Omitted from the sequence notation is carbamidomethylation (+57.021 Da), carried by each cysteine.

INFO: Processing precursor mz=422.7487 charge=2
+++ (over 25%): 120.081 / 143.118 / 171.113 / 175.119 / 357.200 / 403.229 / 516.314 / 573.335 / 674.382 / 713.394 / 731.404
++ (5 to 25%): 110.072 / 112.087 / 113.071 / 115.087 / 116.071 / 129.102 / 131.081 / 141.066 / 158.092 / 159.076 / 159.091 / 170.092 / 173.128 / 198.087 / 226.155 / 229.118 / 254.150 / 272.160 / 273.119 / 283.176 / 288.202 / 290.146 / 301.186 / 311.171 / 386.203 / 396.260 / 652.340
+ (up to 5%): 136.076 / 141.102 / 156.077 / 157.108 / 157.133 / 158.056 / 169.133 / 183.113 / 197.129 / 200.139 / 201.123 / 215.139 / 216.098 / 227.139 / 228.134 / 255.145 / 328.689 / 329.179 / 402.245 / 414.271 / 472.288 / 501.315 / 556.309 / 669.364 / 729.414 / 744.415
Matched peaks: 175.119 = y1, 290.146 = y2, 403.229 = y3, 516.314 = y4, 573.335 = y5, 674.382 = y6, 731.404 = y7, 171.113 = b2, 272.160 = b3, 329.179 = b4, 157.108 = y1-H2O, 158.092 = y1-NH3, 273.119 = y2-NH3, 386.203 = y3-NH3, 556.309 = y5-NH3, 328.689 = y6-H2O++, 713.394 = y7-H2O, 357.200 = y7-H2O++, 254.150 = b3-H2O, 311.171 = b4-H2O, 143.118 = a2, 301.186 = a4, 131.081 = internal GT-CO, 141.066 = internal GT-H2O, 159.076 = internal GT, 198.087 = internal GTG-H2O, 201.123 = internal LD-CO, 216.098 = internal GTG, 229.118 = internal LD, 112.087 = R-NH3 immonium
Best hit: LGTGLLDR, probability 0.99
Modifications: none
Molecular formula: C36H65N11O12
Monoisotopic mass: 843.4814 Da
Error: +1.7 ppm
Matched intensity: 76%
Cleavages seen: 7 of 7
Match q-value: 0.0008
Protein: DUF1400 domain-containing protein (Synpcc7942_2609, Q31JY0)
Measured neutral mass: 843.483 Da
Stretches of unproven order: none

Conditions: This one is from Synechococcus elongatus PCC 7942 = FACHB-805. Cleavage enzyme: trypsin. The measurements were made on Q Exactive.